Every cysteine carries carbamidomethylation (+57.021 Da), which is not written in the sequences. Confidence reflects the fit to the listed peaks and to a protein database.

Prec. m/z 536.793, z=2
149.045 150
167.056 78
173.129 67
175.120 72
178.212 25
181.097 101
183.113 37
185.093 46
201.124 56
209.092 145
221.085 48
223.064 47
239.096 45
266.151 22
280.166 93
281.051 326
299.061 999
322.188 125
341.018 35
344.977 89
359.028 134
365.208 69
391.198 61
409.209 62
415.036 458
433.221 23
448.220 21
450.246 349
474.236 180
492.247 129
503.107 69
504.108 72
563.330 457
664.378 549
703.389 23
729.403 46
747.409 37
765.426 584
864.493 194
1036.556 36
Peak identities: int. VT-CO = 173.129 | y1 = 175.120 | a2 = 181.097 | int. VT-H2O = 183.113 | int. VT = 201.124 | b2 = 209.092 | a3 = 280.166 | y2 = 322.188 | b4-H2O = 391.198 | b4 = 409.209 | y3-NH3 = 433.221 | y3 = 450.246 | b5-H2O = 492.247 | y4 = 563.330 | y5 = 664.378 | y6-H2O = 747.409 | y6 = 765.426 | y7 = 864.493
Sequences that fit:
  (pyro)-QPVTTIQFR | very high
Elemental formula: C49H77N13O14
Calculated mass: 1071.5713 Da
Share of listed intensity explained: 51%
Neutral mass: 1071.571 Da
Residues whose order the peaks leave open: Q1-P2

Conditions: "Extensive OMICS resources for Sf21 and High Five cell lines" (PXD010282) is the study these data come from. Species listed for the study: Spodoptera frugiperda and Trichoplusia ni. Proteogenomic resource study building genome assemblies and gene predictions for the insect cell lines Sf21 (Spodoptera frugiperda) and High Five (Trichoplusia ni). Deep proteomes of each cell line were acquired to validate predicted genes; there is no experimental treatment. The sample: strain: High Five; material: cells; extract: tryptic peptides, high pH reversed-phase prefractionated; method: MaxQuant Andromeda peak list, HCD FTMS. Enzyme: trypsin. Multiply charged fragments may be listed at their singly charged m/z, since the data were charge-deconvoluted.